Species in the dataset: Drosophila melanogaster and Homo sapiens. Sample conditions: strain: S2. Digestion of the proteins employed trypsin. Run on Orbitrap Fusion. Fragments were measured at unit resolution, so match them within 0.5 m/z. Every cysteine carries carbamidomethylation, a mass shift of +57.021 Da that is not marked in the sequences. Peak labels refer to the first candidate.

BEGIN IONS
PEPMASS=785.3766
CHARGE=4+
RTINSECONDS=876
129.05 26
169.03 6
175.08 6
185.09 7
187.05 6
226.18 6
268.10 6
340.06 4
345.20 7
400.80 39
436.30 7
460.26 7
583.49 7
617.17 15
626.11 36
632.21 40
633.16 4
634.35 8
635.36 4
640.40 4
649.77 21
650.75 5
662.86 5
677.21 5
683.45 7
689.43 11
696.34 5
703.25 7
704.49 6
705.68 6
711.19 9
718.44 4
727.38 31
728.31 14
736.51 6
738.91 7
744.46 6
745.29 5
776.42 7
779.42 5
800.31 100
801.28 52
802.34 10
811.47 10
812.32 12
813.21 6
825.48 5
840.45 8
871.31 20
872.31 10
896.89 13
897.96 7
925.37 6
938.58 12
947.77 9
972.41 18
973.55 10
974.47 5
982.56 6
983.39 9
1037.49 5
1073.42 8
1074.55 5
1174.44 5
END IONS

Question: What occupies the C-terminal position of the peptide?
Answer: R, that is, arginine.

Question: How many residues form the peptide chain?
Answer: Length: 31 residues.

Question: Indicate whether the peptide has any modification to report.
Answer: No reportable modification.

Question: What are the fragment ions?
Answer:
| m/z | ion |
|---|---|
| 175.08 | y1 +R |
| 345.20 | y3 +AV |
| 460.26 | y4 +D |
| 632.21 | y6 +GD |
| 703.25 | y7 +A |
| 800.31 | y8 +P |
| 400.80 | y8^2+ |
| 871.31 | y9 +A |
| 436.30 | y9^2+ |
| 972.41 | y10 +T |
| 1073.42 | y11 +T |
| 1174.44 | y12 +T |
| 812.32 | b7 |
| 1037.49 | b9 +PQ |
| 634.35 | b11^2+ +ET |
| 662.86 | b12^2+ +G |
| 727.38 | b13^2+ +E |
| 811.47 | b15^2+ +PA |
| 896.89 | b17^2+ +GN |
| 947.77 | b18^2+ +T |
| 983.39 | b19^2+ +A |
| 689.43 | b20^3+ +T |
| 938.58 | b18-18^2+ |
| 187.05 | a2 |
| 633.16 | y6 isotope |
| 801.28 | y8 isotope |
| 813.21 | b7 isotope |
| 872.31 | y9 isotope |
| 973.55 | y10 isotope |
| 1074.55 | y11 isotope |

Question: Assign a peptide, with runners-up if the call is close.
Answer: DVKPKEDPQETGEPAGNTATTTAPAGDDAVR (confidence 0.99)

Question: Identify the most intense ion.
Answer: m/z 800.31 = y8; the last 8 residues (PAGDDAVR), charge 1+.

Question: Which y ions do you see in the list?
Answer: y1, y3, y4, y6, y7, y8, y9, y10, y11 and y12.

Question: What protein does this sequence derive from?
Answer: Eukaryotic translation initiation factor 4E1 (eIF4E1, P48598, Drosophila melanogaster), residues 44 to 74.